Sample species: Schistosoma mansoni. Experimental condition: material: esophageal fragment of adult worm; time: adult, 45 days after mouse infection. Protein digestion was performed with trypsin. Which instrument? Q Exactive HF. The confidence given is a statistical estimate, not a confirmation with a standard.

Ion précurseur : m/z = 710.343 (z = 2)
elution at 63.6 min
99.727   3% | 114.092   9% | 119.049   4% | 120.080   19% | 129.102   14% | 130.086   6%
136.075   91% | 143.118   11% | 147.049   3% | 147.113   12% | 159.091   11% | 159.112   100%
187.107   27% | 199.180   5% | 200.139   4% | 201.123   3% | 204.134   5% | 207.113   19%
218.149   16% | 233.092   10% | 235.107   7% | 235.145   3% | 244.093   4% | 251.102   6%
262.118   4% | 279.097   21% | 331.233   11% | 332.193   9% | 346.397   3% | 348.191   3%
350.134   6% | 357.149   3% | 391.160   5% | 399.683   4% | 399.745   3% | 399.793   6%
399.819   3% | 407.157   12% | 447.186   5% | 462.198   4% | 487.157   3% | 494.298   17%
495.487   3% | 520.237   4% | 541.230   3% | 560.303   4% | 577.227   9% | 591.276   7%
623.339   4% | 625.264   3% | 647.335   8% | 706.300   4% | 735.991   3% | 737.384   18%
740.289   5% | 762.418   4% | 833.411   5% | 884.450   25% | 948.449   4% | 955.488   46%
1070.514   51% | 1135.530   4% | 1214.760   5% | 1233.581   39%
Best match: SVYDAFNEYIAK [0.99]
Modifications: none; Molecular formula: C66H94N14O21; Monoisotopic mass: 1418.6718 Da; Explained intensity: 75%; Precursor neutral mass: 1418.671 Da; Order taken from the database: S1-V2
Ion assignments:
99.727   3% <none> | 114.092   9% <none> | 119.049   4% <none> | 120.080   19% <immonium F> | 129.102   14% <y1-H2O> | 130.086   6% <y1-NH3>
136.075   91% <immonium Y> | 143.118   11% <none> | 147.049   3% <none> | 147.113   12% <y1> | 159.091   11% <none> | 159.112   100% <a2>
187.107   27% <b2> | 199.180   5% <none> | 200.139   4% <y2-H2O> | 201.123   3% <y2-NH3> | 204.134   5% <none> | 207.113   19% <none>
218.149   16% <y2> | 233.092   10% <none> | 235.107   7% <none> | 235.145   3% <none> | 244.093   4% <internal NE> | 251.102   6% <internal YD-CO>
262.118   4% <internal FN> | 279.097   21% <internal YD> | 331.233   11% <y3> | 332.193   9% <none> | 346.397   3% <none> | 348.191   3% <internal YIA>
350.134   6% <internal YDA> | 357.149   3% <none> | 391.160   5% <internal FNE> | 399.683   4% <none> | 399.745   3% <none> | 399.793   6% <none>
399.819   3% <none> | 407.157   12% <internal NEY> | 447.186   5% <b4-H2O> | 462.198   4% <internal AFNE> | 487.157   3% <none> | 494.298   17% <y4>
495.487   3% <none> | 520.237   4% <internal NEYI> | 541.230   3% <none> | 560.303   4% <none> | 577.227   9% <none> | 591.276   7% <none>
623.339   4% <y5> | 625.264   3% <none> | 647.335   8% <none> | 706.300   4% <none> | 735.991   3% <none> | 737.384   18% <y6>
740.289   5% <none> | 762.418   4% <none> | 833.411   5% <none> | 884.450   25% <y7> | 948.449   4% <none> | 955.488   46% <y8>
1070.514   51% <y9> | 1135.530   4% <none> | 1214.760   5% <none> | 1233.581   39% <y10>